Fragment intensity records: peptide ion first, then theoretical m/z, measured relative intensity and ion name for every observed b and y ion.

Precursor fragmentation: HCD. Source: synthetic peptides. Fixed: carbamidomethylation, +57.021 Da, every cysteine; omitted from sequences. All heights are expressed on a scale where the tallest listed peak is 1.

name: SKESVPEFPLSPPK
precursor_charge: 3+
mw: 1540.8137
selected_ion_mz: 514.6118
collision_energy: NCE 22
mzs: [319.697, 638.387, 506.279, 757.373, 531.277, 393.231, 904.441, 452.724, 785.456, 341.218, 379.190, 428.250, 541.334, 314.669, 914.498, 501.251, 1011.551, 216.134, 432.209, 628.330]
intensities: [1.00, 0.94, 0.58, 0.46, 0.32, 0.29, 0.26, 0.24, 0.15, 0.10, 0.10, 0.10, 0.08, 0.07, 0.04, 0.03, 0.03, 0.02, 0.02, 0.02]
assignment: ["y6++", "y6", "y9++", "b7", "b5", "y7++", "b8", "b8++", "y7", "y3", "b7++", "y4", "y5", "b6++", "y8", "b9++", "y9", "b2", "b4", "b6"]

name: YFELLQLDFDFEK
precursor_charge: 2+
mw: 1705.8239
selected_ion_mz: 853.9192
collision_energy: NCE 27
mzs: [1041.489, 1154.573, 440.182, 311.139, 913.430, 553.266, 800.346, 1267.657, 1396.699, 666.350, 685.319, 423.224, 147.113, 276.155, 538.251]
intensities: [1.00, 0.93, 0.81, 0.78, 0.77, 0.57, 0.52, 0.51, 0.49, 0.27, 0.18, 0.17, 0.16, 0.12, 0.12]
assignment: ["y8", "y9", "b3", "b2", "y7", "b4", "y6", "y10", "y11", "b5", "y5", "y3", "y1", "y2", "y4"]

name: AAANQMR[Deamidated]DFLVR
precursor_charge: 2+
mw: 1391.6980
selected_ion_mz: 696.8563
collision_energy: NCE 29
mzs: [937.492, 649.367, 175.119, 806.452, 143.081, 1065.551, 534.340, 274.187, 214.119, 387.271, 328.162, 1179.594]
intensities: [1.00, 0.79, 0.75, 0.62, 0.56, 0.45, 0.43, 0.41, 0.24, 0.18, 0.17, 0.16]
assignment: ["y7", "y5", "y1", "y6", "b2", "y8", "y4", "y2", "b3", "y3", "b4", "y9"]

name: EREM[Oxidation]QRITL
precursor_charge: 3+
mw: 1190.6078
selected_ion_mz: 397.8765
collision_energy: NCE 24
mzs: [530.764, 132.102, 480.240, 423.698, 233.150, 415.194, 502.335, 630.393]
intensities: [1.00, 0.35, 0.30, 0.27, 0.17, 0.09, 0.05, 0.05]
assignment: ["b8++", "y1", "b7++", "b6++", "y2", "b3", "y4", "y5"]

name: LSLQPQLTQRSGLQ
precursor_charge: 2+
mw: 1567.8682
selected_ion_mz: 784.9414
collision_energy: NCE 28
mzs: [1127.617, 564.312, 201.123, 314.207, 789.421, 442.266, 902.505, 1255.675, 147.076, 688.374, 560.315, 628.341, 667.377, 1030.564, 1422.806, 260.160, 404.214, 780.461, 1165.669, 1368.759]
intensities: [1.00, 0.37, 0.22, 0.19, 0.12, 0.08, 0.07, 0.06, 0.05, 0.05, 0.04, 0.03, 0.03, 0.03, 0.02, 0.01, 0.01, 0.01, 0.01, 0.01]
assignment: ["y10", "y10++", "b2", "b3", "y7", "b4", "y8", "y11", "y1", "y6", "y5", "y11++", "b6", "y9", "b13", "y2", "y4", "b7", "b10", "y12"]

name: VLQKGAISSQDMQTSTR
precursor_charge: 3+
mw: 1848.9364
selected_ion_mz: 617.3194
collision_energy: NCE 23
mzs: [838.372, 592.305, 464.246, 564.306, 710.456, 723.345, 819.399, 363.199, 213.160, 797.488, 1127.605, 597.372, 966.431, 527.235, 483.719, 570.751, 693.856, 362.176, 506.793, 629.827, 884.520, 341.218, 744.380, 399.248, 755.370, 442.764, 875.941, 276.167, 1012.579, 1053.463, 296.656, 175.119, 419.690, 627.293, 1140.495, 1258.646, 355.732, 469.313, 526.335, 691.322]
intensities: [1.00, 0.96, 0.81, 0.79, 0.64, 0.53, 0.43, 0.35, 0.33, 0.28, 0.24, 0.22, 0.22, 0.21, 0.19, 0.19, 0.17, 0.16, 0.16, 0.16, 0.16, 0.13, 0.13, 0.12, 0.11, 0.10, 0.10, 0.09, 0.09, 0.09, 0.08, 0.06, 0.06, 0.06, 0.06, 0.06, 0.04, 0.03, 0.02, 0.01]
assignment: ["y7", "y5", "y4", "b11++", "b7", "y6", "y15++", "y3", "b2", "b8", "b11", "b6", "y8", "y9++", "y8++", "y10++", "b13++", "y6++", "b10++", "b12++", "b9", "b3", "b14++", "b8++", "y14++", "b9++", "y16++", "y2", "b10", "y9", "y5++", "y1", "y7++", "y11++", "y10", "b12", "b7++", "b4", "b5", "y13++"]

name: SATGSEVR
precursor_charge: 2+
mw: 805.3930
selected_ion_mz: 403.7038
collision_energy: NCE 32
mzs: [648.331, 547.283, 175.119, 159.076, 274.187, 490.262, 719.368, 260.124, 245.635, 324.669]
intensities: [1.00, 0.77, 0.57, 0.51, 0.50, 0.37, 0.05, 0.04, 0.03, 0.03]
assignment: ["y6", "y5", "y1", "b2", "y2", "y4", "y7", "b3", "y4++", "y6++"]

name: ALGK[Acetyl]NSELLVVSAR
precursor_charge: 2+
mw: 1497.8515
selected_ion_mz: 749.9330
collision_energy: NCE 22
mzs: [1087.611, 333.188, 432.257, 531.325, 657.872, 973.568, 1067.609, 644.409, 757.493, 412.255, 1166.678, 886.536, 1314.738, 968.541, 526.298, 185.128, 629.362, 714.414, 855.457, 246.156, 742.373, 175.119, 613.330, 1253.710]
intensities: [1.00, 0.82, 0.78, 0.54, 0.53, 0.52, 0.43, 0.41, 0.41, 0.39, 0.39, 0.33, 0.27, 0.23, 0.21, 0.18, 0.17, 0.16, 0.15, 0.13, 0.11, 0.10, 0.06, 0.04]
assignment: ["y10", "y3", "y4", "y5", "y12++", "y9", "b10", "y6", "y7", "b4", "b11", "y8", "y12", "b9", "b5", "b2", "y11++", "y13++", "b8", "y2", "b7", "y1", "b6", "b12"]

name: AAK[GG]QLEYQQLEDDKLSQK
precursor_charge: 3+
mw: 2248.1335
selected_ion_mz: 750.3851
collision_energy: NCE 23
mzs: [932.968, 868.939, 385.219, 812.397, 747.875, 962.479, 1054.037, 755.405, 513.278, 626.362, 1075.563, 833.436, 587.796, 362.203, 666.344, 944.476, 143.081, 538.285, 602.314, 918.468, 1046.526, 1203.622, 523.767, 603.382, 147.113, 475.287, 481.743, 644.338, 718.409, 1052.021, 275.171, 302.195, 359.708, 417.222, 708.859, 823.886, 887.934, 1287.669]
intensities: [1.00, 0.62, 0.53, 0.45, 0.32, 0.26, 0.23, 0.15, 0.14, 0.14, 0.14, 0.11, 0.10, 0.08, 0.08, 0.08, 0.07, 0.07, 0.07, 0.07, 0.07, 0.07, 0.05, 0.05, 0.04, 0.04, 0.04, 0.04, 0.04, 0.04, 0.03, 0.03, 0.03, 0.03, 0.01, 0.01, 0.01, 0.01]
assignment: ["y15++", "y14++", "b3", "y13++", "y12++", "y8", "y16++", "b6", "b4", "b5", "y9", "y7", "b9++", "y3", "y11++", "b15++", "b2", "y9++", "y10++", "b7", "b8", "y10", "b8++", "y5", "y1", "y4", "y8++", "b10++", "y6", "b17++", "y2", "y5++", "y6++", "y7++", "b11++", "b13++", "b14++", "b10"]